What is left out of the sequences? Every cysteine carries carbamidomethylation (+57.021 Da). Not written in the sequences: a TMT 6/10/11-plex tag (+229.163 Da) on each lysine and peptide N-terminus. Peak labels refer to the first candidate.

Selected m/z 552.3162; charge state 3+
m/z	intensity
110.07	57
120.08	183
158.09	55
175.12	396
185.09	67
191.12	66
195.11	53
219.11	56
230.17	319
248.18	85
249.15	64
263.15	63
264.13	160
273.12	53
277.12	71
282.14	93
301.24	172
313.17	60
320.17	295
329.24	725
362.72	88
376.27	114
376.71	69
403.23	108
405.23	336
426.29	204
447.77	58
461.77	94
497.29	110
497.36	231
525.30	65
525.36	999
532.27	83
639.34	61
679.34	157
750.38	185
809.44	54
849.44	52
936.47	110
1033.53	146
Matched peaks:
imm(F)	120.08
y1-NH3	158.09
y1	175.12
int(PS)	185.09
int(AF-CO)	191.12
int(PP)	195.11
int(AF)	219.11
whole tag	230.17
int(PPS-H2O)	264.13
y2-NH3	273.12
int(FE)	277.12
int(PPS)	282.14
a1	301.24
b1	329.24
y3	403.23
b2	426.29
a3	497.36
b3	525.36
y4	532.27
y5	679.34
y6	750.38
y7	849.44
y8	936.47
y9	1033.53
Putative peptide: VPVPPSVAFELDR
ID confidence: 99%
PTMs: only the fixed ones | Elemental formula: C74[13C]4H124N17[15N]O21 | Theoretical neutral mass: 1653.9293 Da | Precursor error: -1.5 ppm | Share of listed intensity explained: 74% | Cleavages seen: 11 of 12 | Source protein: Rho guanine nucleotide exchange factor 1 (Arhgef1, Q61210) | Residues: 110-122 | Order taken from the database: L11-D12

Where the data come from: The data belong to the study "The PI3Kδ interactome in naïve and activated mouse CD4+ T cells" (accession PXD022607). This sample is of Mus musculus origin. Sample conditions: material: CD4+ T cell blasts; extract: streptavidin affinity purification; mixed: p110δ-AviTag vs control pull-down, unstimulated vs TCR-stimulated. Enzymatic digestion was performed using trypsin. Precursors were fragmented using HCD; instrument: Q Exactive Plus.